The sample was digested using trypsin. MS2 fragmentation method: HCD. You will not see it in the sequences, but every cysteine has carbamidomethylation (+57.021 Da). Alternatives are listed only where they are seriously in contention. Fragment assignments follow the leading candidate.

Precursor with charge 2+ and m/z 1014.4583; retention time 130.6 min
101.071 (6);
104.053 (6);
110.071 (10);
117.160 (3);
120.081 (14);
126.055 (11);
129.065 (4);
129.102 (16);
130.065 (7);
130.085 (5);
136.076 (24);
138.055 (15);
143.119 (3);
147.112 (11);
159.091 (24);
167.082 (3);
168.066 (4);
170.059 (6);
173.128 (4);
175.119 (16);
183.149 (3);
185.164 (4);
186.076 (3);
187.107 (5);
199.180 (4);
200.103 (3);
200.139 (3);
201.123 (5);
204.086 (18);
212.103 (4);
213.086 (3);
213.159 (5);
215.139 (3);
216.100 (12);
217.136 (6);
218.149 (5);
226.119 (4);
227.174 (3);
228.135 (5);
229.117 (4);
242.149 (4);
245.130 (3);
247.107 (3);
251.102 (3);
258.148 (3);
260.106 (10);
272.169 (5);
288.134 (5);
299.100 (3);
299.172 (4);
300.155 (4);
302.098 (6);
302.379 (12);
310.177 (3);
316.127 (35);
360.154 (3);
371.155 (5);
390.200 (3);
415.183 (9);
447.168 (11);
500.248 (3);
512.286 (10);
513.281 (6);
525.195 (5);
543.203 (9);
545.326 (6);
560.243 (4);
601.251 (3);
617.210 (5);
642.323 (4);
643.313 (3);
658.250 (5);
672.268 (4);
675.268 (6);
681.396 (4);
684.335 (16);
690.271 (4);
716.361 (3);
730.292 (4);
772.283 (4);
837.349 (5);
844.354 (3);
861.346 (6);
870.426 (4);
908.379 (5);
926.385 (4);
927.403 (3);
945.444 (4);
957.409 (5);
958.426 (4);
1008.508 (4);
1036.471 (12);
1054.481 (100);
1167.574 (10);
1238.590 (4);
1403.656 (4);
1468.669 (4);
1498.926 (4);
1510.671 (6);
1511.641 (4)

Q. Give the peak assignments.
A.
104.053	imm M
120.081	imm F
129.102	y(1)-H2O
130.085	y(1)-NH3
147.112	y(1)
159.091	imm W
200.139	y(2)-H2O
201.123	y(2)-NH3
217.136	int ML-CO
218.149	y(2)
229.117	int LD
245.130	int ML
288.134	a(2)
300.155	int DAI
302.098	int DDA
316.127	b(2)
360.154	int MLD
371.155	int PGTD
415.183	int LDDA
447.168	b(3)
512.286	y(4)
513.281	y(4)+i
543.203	int PGTDGD
560.243	b(4)
675.268	b(5)
684.335	y(6)
772.283	b(6)-H2O
861.346	b(7)
957.409	y(9)
958.426	y(9)+i
1036.471	y(10)-H2O
1054.481	y(10)
1167.574	y(11)
1238.590	y(12)
1468.669	y(14)

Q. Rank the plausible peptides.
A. WEMLDDAIPGTDGDFFAK
Confidence: 99%

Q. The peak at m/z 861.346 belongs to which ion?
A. m/z 861.346 = b(7); the first 7 residues (WEMLDDA), charge 1+.

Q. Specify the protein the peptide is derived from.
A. Protein turtle homolog B (Igsf9b, E9PZ19, Mus musculus), residues 657 to 674.

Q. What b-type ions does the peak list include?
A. b2, b3, b4, b5 and b7.

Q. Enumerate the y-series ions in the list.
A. y1, y2, y4, y6, y9, y10, y11, y12 and y14.